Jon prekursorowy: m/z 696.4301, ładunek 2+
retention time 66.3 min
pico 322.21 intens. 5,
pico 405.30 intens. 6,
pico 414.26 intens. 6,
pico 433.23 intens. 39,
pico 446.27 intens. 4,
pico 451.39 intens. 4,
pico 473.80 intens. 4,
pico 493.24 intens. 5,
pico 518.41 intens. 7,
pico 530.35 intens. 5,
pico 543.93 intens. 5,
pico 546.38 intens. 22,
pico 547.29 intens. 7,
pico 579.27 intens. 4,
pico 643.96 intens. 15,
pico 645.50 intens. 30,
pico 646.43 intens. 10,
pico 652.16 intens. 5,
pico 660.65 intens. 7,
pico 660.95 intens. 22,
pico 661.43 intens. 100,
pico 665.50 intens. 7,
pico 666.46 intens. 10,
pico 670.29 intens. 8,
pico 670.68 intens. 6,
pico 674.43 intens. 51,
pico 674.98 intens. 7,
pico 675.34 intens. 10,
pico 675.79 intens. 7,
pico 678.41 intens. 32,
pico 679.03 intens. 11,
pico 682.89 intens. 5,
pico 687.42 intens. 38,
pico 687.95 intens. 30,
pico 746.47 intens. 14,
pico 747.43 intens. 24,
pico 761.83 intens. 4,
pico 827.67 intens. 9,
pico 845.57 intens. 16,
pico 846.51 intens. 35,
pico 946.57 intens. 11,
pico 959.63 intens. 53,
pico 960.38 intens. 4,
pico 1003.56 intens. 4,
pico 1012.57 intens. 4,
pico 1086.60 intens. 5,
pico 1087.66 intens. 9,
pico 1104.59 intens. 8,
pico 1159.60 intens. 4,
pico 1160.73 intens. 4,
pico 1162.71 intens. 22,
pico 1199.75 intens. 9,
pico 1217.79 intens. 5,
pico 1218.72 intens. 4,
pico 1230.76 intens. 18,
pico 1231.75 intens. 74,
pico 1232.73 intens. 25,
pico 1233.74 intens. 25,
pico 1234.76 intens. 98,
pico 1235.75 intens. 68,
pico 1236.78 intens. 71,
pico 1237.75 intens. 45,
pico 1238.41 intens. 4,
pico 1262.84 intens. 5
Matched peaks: y4 446.27 | y6 +VT 646.43 | y7 +T 747.43 | y8 +V 846.51 | y9 +I 959.63 | b1 +(tmtpro)-Q 433.23 | b2 +I 546.38 | b3 +V 645.50 | b4 +T 746.47 | b5 +V 845.57 | b6 +T 946.57 | b7 +G 1003.56 | b8 +T 1104.59 | b9 +L 1217.79 | y5-NH3 530.35 | b8-H2O 1086.60 | b8-NH3 1087.66 | b9-H2O 1199.75 | a1 405.30 | a2 518.41 | precursor-H2O 2+ 687.42 | b9 iso1 1218.72
Suggested sequence: (tmtpro)-QIVTVTGTLR (99%)
Modified residues: a TMTpro tag on the N-terminus; Theoretical neutral mass: 1390.8469 Da; Precursor error: -0.9 ppm; Bonds covered: 9 of 9; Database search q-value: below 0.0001; Organism: Streptomyces formicae; Observed mass: 1390.846 Da

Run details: The sample derives from Streptomyces formicae. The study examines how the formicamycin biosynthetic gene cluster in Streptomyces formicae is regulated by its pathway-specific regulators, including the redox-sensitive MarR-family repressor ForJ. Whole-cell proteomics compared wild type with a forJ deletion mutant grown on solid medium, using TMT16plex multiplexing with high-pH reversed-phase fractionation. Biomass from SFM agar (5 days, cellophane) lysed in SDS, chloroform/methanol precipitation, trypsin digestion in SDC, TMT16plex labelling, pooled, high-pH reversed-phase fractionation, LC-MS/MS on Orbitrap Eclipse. Experimental condition: material: whole-cell biomass; medium: SFM agar; time: 5 days growth. Protein cleavage by trypsin. MS2 spectra: CID, acquired on Orbitrap Eclipse. Low-resolution MS/MS; allow 0.5 m/z on fragment masses.